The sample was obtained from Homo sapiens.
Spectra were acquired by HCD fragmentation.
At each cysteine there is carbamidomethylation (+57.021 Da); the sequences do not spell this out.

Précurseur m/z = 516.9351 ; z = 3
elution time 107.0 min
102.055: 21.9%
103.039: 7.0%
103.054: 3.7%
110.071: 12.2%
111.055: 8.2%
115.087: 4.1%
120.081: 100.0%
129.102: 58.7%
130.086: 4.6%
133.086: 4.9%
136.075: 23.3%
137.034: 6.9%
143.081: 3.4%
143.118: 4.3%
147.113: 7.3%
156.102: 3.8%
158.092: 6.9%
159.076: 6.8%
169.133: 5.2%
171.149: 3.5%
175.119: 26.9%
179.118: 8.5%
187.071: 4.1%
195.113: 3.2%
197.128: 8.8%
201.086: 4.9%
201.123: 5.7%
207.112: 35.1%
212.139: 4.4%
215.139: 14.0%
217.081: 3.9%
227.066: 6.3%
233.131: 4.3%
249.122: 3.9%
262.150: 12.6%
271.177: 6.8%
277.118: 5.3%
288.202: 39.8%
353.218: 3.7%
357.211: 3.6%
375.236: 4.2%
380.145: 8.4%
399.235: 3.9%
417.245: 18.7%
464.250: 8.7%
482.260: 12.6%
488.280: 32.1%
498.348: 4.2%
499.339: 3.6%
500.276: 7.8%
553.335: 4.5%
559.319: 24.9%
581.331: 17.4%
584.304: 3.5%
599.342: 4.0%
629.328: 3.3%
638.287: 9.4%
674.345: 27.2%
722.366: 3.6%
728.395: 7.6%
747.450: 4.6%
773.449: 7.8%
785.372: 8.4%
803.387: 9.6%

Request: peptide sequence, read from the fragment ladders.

In neutral form, the 3+ precursor at m/z 516.9351 has a mass of 1547.783 Da.

In the y series, reading runs from the C-terminus and begins at water plus a proton (19.018):
y1 175.119: +156.101 = R
y2 288.202: +113.083 = L/I
y3 417.245: +129.043 = E
y4 488.280: +71.035 = A
y5 559.319: +71.039 = A
y6 674.345: +115.026 = D
y7 803.387: +129.042 = E
Remaining mass between the last y ion and MH+: 745.40 = a gap of unknown composition

b series read N-terminus first; origin at a proton (1.007):
b(n) 500.276: +499.269 = a gap of unknown composition
b(n) 599.342: +99.066 = V

From b 599.342, y 803.387 and the neutral mass: 147.07 = F

So far the sequence reads {499.269}VFEDAAELR, with masses in place of the unread parts. L = Leu or Ile.

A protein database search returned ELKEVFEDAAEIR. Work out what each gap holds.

The gap of 499.269 is ELKE, calculated 499.264.
Peptide mass: 1547.783 Da (calculated).

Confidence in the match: firm, 99%
Peak annotations: 120.08 [immonium F], 288.20 [y2], 488.28 [y4], 674.35 [y6], 175.12 [y1], 559.32 [y5], 102.06 [a1], 417.25 [y3], 581.33 [b5-H2O], 215.14 [a2], 482.26 [b4-H2O], 803.39 [y7], 785.37 [y7-H2O], 500.28 [b4], 728.40 [b6-H2O], 158.09 [y1-NH3], 159.08 [internal DA-CO], 271.18 [y2-NH3], 277.12 [internal FE], 201.09 [internal AE], 187.07 [internal DA], 115.09 [internal AA-CO], 599.34 [b5], 399.24 [y3-H2O], 249.12 [internal FE-CO], 353.22 [b3-H2O], 357.21 [internal KEV], 143.08 [internal AA]